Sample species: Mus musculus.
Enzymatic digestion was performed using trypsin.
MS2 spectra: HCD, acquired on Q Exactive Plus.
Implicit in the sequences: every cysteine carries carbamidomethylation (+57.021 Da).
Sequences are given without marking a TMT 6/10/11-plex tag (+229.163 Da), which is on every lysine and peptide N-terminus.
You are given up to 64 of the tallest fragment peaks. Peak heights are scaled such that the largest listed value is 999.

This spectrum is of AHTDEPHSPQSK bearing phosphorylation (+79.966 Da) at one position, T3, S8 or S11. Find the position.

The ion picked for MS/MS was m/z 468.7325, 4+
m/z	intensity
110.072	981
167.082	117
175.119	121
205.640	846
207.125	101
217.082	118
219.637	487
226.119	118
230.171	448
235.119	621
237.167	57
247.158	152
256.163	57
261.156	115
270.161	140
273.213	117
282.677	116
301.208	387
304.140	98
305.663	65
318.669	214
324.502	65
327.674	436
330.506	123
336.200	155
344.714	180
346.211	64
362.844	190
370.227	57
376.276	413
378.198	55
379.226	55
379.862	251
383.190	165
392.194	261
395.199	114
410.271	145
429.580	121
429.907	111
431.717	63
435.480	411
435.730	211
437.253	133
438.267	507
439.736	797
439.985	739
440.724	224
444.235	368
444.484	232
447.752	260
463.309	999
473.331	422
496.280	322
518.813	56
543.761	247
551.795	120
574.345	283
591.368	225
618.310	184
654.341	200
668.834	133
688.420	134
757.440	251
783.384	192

AHTDEPHS[Phospho]PQSK, with S8 as the site. Putting the modification on S8 matches y4(2+) at 344.714, y2 at 463.309 and y3 at 591.368; putting it on S11 does not. Evidence: b4(2+) at 327.674, b5(2+) at 392.194 and b6(2+) at 440.724. Fits S8. Does not fit T3.

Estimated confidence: very strong, 99%
What each peak is: 376.276 (y1) | 463.309 (y2) | 591.368 (y3) | 688.420 (y4) | 344.714 (y4(2+)) | 301.208 (b1) | 438.267 (b2) | 219.637 (b2(2+)) | 270.161 (b3(2+)) | 654.341 (b4) | 327.674 (b4(2+)) | 783.384 (b5) | 392.194 (b5(2+)) | 440.724 (b6(2+)) | 574.345 (y3-NH3) | 336.200 (y4-NH3(2+)) | 757.440 (y5-H3PO4) | 379.226 (y5-H3PO4(2+)) | 447.752 (y6-H3PO4(2+)) | 496.280 (y7-H3PO4(2+)) | 618.310 (y9-H3PO4(2+)) | 668.834 (y10-H3PO4(2+)) | 261.156 (b3-H2O(2+)) | 318.669 (b4-H2O(2+)) | 383.190 (b5-H2O(2+)) | 431.717 (b6-H2O(2+)) | 543.761 (b8-H3PO4(2+)) | 273.213 (a1) | 410.271 (a2) | 444.235 (parent-H3PO4(4+)) | 207.125 (internal PH-CO) | 217.082 (internal TD) | 226.119 (internal PQ) | 235.119 (internal PH) | 110.072 (imm. H) | 230.171 (intact tag) | 444.484 (parent-H3PO4(4+) M+1)